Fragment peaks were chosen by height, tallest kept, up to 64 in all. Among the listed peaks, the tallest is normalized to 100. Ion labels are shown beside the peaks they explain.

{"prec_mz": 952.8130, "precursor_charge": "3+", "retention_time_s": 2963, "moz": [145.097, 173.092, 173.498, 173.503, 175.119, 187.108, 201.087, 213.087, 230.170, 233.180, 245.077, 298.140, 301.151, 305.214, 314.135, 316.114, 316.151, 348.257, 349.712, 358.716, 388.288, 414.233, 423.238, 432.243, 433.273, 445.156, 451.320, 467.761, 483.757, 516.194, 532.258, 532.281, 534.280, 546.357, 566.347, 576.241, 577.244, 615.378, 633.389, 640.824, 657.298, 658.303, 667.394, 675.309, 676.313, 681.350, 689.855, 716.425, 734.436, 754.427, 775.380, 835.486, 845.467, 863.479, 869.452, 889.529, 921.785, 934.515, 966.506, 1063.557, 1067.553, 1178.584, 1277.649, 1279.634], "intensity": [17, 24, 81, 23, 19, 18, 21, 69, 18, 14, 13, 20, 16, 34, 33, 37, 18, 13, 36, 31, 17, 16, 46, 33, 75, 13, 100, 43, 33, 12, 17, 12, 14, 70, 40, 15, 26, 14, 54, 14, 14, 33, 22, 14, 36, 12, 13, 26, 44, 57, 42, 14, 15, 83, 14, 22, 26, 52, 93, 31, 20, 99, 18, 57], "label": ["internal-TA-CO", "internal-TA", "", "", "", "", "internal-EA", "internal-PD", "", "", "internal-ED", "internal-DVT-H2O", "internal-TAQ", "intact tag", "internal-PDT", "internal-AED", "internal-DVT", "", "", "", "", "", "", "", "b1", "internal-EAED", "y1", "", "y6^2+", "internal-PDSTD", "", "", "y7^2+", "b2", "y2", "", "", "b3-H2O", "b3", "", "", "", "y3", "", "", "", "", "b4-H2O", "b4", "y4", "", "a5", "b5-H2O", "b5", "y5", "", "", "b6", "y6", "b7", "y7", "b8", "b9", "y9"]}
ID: (+304.21)-QLSTEAEDVTAQPDTPDSTDK(+304.21)
Confidence: 99%
Not ruled out: none
Molecular formula: C107[13C]14H196N26[15N]4O48
Theoretical neutral mass: 2855.4169 Da
Precursor mass error: +0.1 ppm
Matched intensity: 66%
Cleavages seen: 17 of 20
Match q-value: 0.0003
Taxon: Rattus norvegicus

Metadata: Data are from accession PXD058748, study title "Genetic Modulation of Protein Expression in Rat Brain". organism=Rattus norvegicus. Experimental condition: material: whole brain. Proteins were subjected to digestion with trypsin. Fragmentation: HCD; instrument: Orbitrap Fusion.